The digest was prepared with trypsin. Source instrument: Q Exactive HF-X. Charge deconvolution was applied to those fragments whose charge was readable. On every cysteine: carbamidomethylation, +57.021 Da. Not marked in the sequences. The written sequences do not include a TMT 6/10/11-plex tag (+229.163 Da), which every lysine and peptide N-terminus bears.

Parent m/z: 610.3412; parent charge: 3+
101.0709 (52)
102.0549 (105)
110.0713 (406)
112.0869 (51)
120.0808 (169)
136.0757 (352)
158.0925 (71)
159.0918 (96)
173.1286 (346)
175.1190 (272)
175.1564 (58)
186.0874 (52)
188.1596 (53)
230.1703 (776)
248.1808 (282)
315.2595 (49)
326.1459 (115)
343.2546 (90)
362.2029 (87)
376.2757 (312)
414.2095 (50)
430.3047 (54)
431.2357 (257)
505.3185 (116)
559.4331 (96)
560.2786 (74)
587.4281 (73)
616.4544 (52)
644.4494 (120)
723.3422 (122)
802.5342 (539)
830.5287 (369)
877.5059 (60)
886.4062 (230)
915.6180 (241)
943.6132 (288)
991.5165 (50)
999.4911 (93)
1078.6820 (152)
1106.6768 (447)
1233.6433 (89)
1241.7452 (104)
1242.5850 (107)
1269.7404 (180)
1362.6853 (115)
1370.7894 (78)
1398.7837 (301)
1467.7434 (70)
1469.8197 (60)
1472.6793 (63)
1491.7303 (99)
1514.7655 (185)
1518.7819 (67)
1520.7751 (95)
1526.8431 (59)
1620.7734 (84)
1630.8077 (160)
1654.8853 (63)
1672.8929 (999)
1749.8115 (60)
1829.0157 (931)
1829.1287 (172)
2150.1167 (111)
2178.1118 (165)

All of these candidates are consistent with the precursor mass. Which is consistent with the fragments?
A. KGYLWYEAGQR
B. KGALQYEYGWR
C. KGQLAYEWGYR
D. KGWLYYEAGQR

It is D, KGWLYYEAGQR.

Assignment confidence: 99%
Annotated peaks: 175.1190 = y1, 431.2357 = y4, 560.2786 = y5, 723.3422 = y6, 886.4062 = y7, 999.4911 = y8, 1242.5850 = y10, 587.4281 = b1, 644.4494 = b2, 830.5287 = b3, 943.6132 = b4, 1106.6768 = b5, 1269.7404 = b6, 1398.7837 = b7, 1469.8197 = b8, 1526.8431 = b9, 1654.8853 = b10, 158.0925 = y1-NH3, 414.2095 = y4-NH3, 559.4331 = a1, 616.4544 = a2, 802.5342 = a3, 915.6180 = a4, 1078.6820 = a5, 1241.7452 = a6, 1370.7894 = a7, 1829.0157 = prec, 101.0709 = Imm-Q, 102.0549 = Imm-E, 112.0869 = Imm-R-NH3, 136.0757 = Imm-Y, 159.0918 = Imm-W, 230.1703 = whole tag